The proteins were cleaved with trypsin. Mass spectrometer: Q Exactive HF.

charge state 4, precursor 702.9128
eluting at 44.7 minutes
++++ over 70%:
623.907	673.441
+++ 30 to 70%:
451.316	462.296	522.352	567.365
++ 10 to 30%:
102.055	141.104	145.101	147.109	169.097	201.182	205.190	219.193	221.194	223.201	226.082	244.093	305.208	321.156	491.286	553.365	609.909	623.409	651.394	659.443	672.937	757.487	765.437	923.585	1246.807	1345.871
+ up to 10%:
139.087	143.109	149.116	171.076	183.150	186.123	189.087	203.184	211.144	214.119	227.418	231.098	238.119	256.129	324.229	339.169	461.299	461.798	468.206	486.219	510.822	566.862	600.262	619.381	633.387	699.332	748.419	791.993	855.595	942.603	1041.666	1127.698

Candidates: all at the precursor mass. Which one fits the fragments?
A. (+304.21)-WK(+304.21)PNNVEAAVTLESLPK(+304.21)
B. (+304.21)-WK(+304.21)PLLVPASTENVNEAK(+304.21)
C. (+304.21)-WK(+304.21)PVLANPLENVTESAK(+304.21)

Chosen: B ((+304.21)-WK(+304.21)PLLVPASTENVNEAK(+304.21)). The matched b and y ions number 5 for A, 14 for B and 6 for C.

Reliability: confident, 99%
Assigned peaks: Imm-E = 102.06 | int(PA) = 169.10 | int(ST-H2O) = 171.08 | int(PL-CO) = 183.15 | int(NV-CO) = 186.12 | int(ST) = 189.09 | int(PL) = 211.14 | int(NV) = 214.12 | int(EN-H2O) = 226.08 | int(TE) = 231.10 | int(PAS-H2O) = 238.12 | int(EN) = 244.09 | int(PAS) = 256.13 | int(PLL) = 324.23 | y1+ = 451.32 | b2++ = 462.30 | int(PASTE) = 486.22 | b1+ = 491.29 | b3++ = 510.82 | y2+ = 522.35 | b4++ = 567.37 | int(PASTEN) = 600.26 | b5++ = 623.91 | y3-H2O+ = 633.39 | y3+ = 651.39 | b6++ = 673.44 | b8++ = 757.49 | y4+ = 765.44 | b9-H2O++ = 791.99 | b2+ = 923.59 | b5+ = 1246.81 | b6+ = 1345.87